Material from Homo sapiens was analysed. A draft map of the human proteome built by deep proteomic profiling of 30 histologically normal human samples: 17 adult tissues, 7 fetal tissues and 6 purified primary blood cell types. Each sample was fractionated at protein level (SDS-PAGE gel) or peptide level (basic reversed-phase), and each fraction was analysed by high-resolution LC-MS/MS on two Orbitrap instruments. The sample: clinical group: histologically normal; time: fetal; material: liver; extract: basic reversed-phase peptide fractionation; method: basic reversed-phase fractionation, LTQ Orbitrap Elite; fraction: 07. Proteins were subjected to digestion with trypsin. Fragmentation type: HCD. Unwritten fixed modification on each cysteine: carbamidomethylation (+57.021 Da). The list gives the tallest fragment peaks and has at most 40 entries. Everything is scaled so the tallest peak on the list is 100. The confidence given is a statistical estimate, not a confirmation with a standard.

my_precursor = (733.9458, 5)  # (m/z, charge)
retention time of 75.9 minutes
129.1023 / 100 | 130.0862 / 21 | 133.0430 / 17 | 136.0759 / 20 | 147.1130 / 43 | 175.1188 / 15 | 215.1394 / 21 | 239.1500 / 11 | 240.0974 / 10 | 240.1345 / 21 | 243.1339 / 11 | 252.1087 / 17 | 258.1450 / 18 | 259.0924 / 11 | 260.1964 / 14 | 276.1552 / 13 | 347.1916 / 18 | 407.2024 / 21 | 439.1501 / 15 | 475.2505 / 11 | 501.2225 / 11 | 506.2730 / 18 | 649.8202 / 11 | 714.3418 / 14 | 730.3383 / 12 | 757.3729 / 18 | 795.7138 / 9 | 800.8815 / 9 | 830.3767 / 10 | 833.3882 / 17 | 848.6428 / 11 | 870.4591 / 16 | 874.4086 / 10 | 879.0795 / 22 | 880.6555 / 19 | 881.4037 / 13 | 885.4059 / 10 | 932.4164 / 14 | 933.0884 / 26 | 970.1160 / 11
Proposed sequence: KQELEEICHDLEARVEEEEERCQHLQAEK as its M+1 isotope (0.90)
Chemical formula: C150H242N46O57S2
Share of listed intensity explained: 65%
Protein's organism: Homo sapiens
Observed mass: 3664.693 Da (M+1 peak)
Stretches of unproven order: K1-E6, D10-E18, E20-L25
What each peak is:
* 147.1130 = y1+
* 276.1552 = y2+
* 347.1916 = y3+
* 475.2505 = y4+
* 649.8202 = y10++
* 714.3418 = y11++
* 833.3882 = y20+++
* 879.0795 = y21+++
* 932.4164 = y22+++
* 970.1160 = y23+++
* 757.3729 = b6+
* 870.4591 = b7+
* 129.1023 = y1-H2O+
* 130.0862 = y1-NH3+
* 258.1450 = y2-H2O+
* 239.1500 = b2-H2O+
* 240.1345 = b2-NH3+
* 730.3383 = parent-NH3^5
* 215.1394 = int(EL-CO)
* 243.1339 = int(EL)
* 259.0924 = int(EE)
* 501.2225 = int(ELEE)
* 133.0430 = imm(C(cam))